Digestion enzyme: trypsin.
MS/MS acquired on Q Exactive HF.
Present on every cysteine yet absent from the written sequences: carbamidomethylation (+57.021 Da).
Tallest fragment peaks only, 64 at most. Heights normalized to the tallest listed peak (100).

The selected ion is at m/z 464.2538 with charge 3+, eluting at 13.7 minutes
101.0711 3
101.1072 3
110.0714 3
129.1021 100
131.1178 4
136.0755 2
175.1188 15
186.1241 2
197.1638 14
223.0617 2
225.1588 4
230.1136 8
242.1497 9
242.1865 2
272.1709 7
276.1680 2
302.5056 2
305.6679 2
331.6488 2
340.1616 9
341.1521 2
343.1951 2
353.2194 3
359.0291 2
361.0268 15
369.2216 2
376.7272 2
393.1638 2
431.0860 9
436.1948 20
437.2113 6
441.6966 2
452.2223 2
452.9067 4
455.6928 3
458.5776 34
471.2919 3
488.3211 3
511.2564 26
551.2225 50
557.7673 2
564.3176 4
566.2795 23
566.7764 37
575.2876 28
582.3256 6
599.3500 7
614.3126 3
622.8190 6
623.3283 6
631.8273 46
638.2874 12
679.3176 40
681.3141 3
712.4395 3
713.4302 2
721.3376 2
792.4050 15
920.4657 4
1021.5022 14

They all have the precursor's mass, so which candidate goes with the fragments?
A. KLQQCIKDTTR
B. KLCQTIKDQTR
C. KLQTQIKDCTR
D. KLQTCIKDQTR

Final answer: C, KLQTQIKDCTR.

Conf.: high
Assignments: y1 at 175.1188, y2 at 276.1680, y3 at 436.1948, y4 at 551.2225, y5 at 679.3176, y5++ at 340.1616, y6 at 792.4050, y7 at 920.4657, y8 at 1021.5022, y8++ at 511.2564, y9++ at 575.2876, y10++ at 631.8273, b2 at 242.1865, b4 at 471.2919, b5 at 599.3500, b6 at 712.4395, y5-NH3++ at 331.6488, y7-NH3++ at 452.2223, y9-H2O++ at 566.2795, y9-NH3++ at 566.7764, y10-H2O++ at 622.8190, b2-NH3 at 225.1588, b3-NH3 at 353.2194, b5-NH3 at 582.3256, a1 at 101.1072, precursor-NH3+++ at 458.5776, internal QT at 230.1136, internal LQ at 242.1497, internal LQT at 343.1951, immonium Q at 101.0711